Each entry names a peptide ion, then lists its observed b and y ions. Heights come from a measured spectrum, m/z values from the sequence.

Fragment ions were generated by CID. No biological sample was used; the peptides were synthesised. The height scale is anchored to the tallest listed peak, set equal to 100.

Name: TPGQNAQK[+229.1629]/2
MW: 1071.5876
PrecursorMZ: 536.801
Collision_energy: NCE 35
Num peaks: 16
199.1077 5 b2
256.1292 7 b3
345.2108 7 y4^2
376.2757 61 y1
384.1878 22 b4
409.2401 5 y5^2
437.7508 13 y6^2
486.2772 69 y7^2
498.2307 19 b5
504.3343 100 y2
569.2678 6 b6
575.3714 54 y3
689.4144 67 y4
697.3264 14 b7
817.4730 10 y5
874.4944 20 y6

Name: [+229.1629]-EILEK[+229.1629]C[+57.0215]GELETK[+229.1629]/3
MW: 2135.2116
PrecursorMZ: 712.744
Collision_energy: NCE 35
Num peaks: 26
359.2128 44 b1
360.2287 5 y4^2
376.2757 19 y1
472.2969 38 b2
477.3234 65 y2
536.3444 43 b5^2
585.3809 34 b3
606.3660 39 y3
616.3597 23 b6^2
644.8704 44 b7^2
714.4235 5 b4
719.4501 38 y4
765.9337 56 b9^2
776.4263 34 y9^2
830.4550 68 b10^2
832.9683 68 y10^2
848.4927 9 y5
880.9789 25 b11^2
889.5103 100 y11^2
905.5141 25 y6
1065.5448 19 y7
1071.6814 4 b5
1417.7761 4 b8
1422.8026 3 y8
1530.8602 1 b9
1659.9028 3 b10

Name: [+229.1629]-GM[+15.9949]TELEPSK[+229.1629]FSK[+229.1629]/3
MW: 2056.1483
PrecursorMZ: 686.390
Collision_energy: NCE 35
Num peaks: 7
576.3631 100 y6^2
610.3762 10 y3
697.4264 20 y8^2
724.3970 10 b9^2
761.9477 20 y9^2
812.4716 10 y10^2
906.4440 40 b6

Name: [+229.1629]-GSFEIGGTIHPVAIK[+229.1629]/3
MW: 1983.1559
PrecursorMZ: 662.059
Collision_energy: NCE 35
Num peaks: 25
376.2757 21 y1
378.7627 9 y5^2
447.2921 11 y6^2
489.3598 15 y2
503.8342 1 y7^2
521.2921 1 b3
560.3969 22 y3
582.8687 3 y9^2
611.3795 2 y10^2
614.8298 50 b10^2
650.3347 10 b4
667.9215 2 y11^2
712.8904 6 b12^2
732.4428 1 y12^2
748.4089 12 b13^2
756.5181 100 y5
763.4188 6 b5
804.9510 8 b14^2
820.4402 5 b6
849.4930 1 y14^2
877.4617 4 b7
893.5770 6 y6
978.5094 11 b8
1091.5934 32 b9
1228.6523 6 b10

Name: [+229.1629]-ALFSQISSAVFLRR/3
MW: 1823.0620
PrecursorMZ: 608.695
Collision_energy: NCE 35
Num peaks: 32
175.1190 6 y1
296.1899 5 y4^2
301.2073 10 b1
331.2201 2 y2
345.7241 4 y5^2
381.2427 5 y6^2
414.2914 27 b2
424.7587 5 y7^2
444.3041 6 y3
468.2747 7 y8^2
524.8167 9 y9^2
561.3598 35 b3
588.8460 7 y10^2
591.3726 16 y4
632.3621 6 y11^2
648.3918 16 b4
690.4410 9 y5
705.8962 18 y12^2
761.4781 8 y6
762.4383 30 y13^2
776.4504 72 b5
825.4825 100 b13^2
848.5101 8 y7
889.5345 12 b6
935.5421 8 y8
976.5665 4 b7
1048.6262 2 y9
1063.5985 1 b8
1134.6356 2 b9
1233.7041 3 b10
1380.7725 1 b11
1493.8566 2 b12

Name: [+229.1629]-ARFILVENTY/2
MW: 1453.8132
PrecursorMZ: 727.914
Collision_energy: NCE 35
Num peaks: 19
283.1288 6 y2
301.2073 1 b1
397.1718 1 y3
415.7761 11 b5^2
457.3084 4 b2
465.3103 19 b6^2
526.2144 2 y4
529.8316 54 b7^2
586.8531 84 b8^2
604.3768 3 b3
625.2828 2 y5
637.3770 100 b9^2
717.4609 8 b4
830.5450 19 b5
929.6134 35 b6
1058.6560 24 b7
1154.6205 2 y9
1172.6989 16 b8
1273.7466 2 b9

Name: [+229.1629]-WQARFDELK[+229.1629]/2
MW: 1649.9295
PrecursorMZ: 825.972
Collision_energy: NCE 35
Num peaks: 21
376.2757 21 y1
386.2268 1 b4^2
416.2495 7 b1
489.3598 36 y2
517.2745 10 b6^2
544.3081 9 b2
554.3217 1 y7^2
581.7958 8 b7^2
615.3452 4 b3
618.4024 89 y3
638.3378 5 b8^2
733.4293 7 y4
771.4464 9 b4
880.4977 11 y5
918.5147 3 b5
1033.5416 100 b6
1036.5989 3 y6
1107.6360 5 y7
1162.5842 27 b7
1235.6946 5 y8
1275.6683 12 b8